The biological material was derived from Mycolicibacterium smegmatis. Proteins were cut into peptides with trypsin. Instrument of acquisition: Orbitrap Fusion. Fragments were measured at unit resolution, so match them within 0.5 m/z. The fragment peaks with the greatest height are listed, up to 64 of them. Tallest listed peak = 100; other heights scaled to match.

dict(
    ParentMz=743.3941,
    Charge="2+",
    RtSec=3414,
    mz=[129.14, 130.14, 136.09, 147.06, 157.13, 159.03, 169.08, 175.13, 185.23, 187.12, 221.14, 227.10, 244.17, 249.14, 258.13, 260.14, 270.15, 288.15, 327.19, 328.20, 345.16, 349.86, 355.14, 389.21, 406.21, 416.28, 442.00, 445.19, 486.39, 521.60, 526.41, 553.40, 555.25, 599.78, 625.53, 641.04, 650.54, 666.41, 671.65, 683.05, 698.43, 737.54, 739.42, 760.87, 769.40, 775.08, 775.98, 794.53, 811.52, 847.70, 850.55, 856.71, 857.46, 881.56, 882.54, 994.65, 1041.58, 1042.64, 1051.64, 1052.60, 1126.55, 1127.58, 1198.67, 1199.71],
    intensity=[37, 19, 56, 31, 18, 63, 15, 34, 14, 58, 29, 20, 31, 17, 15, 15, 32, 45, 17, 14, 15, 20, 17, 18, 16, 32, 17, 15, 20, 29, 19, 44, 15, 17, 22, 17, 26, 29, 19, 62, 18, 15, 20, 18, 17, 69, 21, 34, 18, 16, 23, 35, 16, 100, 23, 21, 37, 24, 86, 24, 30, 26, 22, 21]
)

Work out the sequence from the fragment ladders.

Precursor: m/z 743.3941; charge: 2+; neutral mass: 1484.774 Da.

We read the y series from the C-terminus, starting from water plus a proton (19.018):
y1 175.13: +156.11 = R
y3 416.28: +241.15 = a gap (could be K/Q + L/I, in either order)
y4 553.40: +137.12 = H
y5 666.41: +113.01 = L/I
y6 794.53: +128.12 = K/Q
y7 881.56: +87.03 = S
y8 994.65: +113.09 = L/I
y9 1051.64: +56.99 = G
y10 1198.67: +147.03 = F
Final y -> MH+: 287.11 = a gap (could be M + R, or T + W, in either order)

These steps get as far as <gap 287.11>FGLS(K/Q)LH<gap 241.15>R, leaving the gaps open. Any L could be I.

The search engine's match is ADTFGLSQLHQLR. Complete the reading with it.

287.11 = ADT (calculated 287.112)
241.15 = QL (calculated 241.143)
The whole peptide comes to 1484.774 Da, against 1484.774 measured.

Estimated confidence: near certain
Peak labels:
| m/z | ion |
|---|---|
| 157.13 | y1-H2O |
| 159.03 | a2 |
| 169.08 | b2-H2O |
| 175.13 | y1 |
| 187.12 | b2 |
| 260.14 | a3 |
| 270.15 | b3-H2O or y2-H2O |
| 288.15 | b3 or y2 |
| 416.28 | y3 |
| 526.41 | y9++ |
| 553.40 | y4 |
| 599.78 | y10++ or b11++ |
| 650.54 | y11++ |
| 666.41 | y5 |
| 794.53 | y6 |
| 881.56 | y7 |
| 882.54 | y7 iso1 |
| 994.65 | y8 |
| 1051.64 | y9 |
| 1052.60 | y9 iso1 |
| 1198.67 | y10 |
| 1199.71 | y10 iso1 |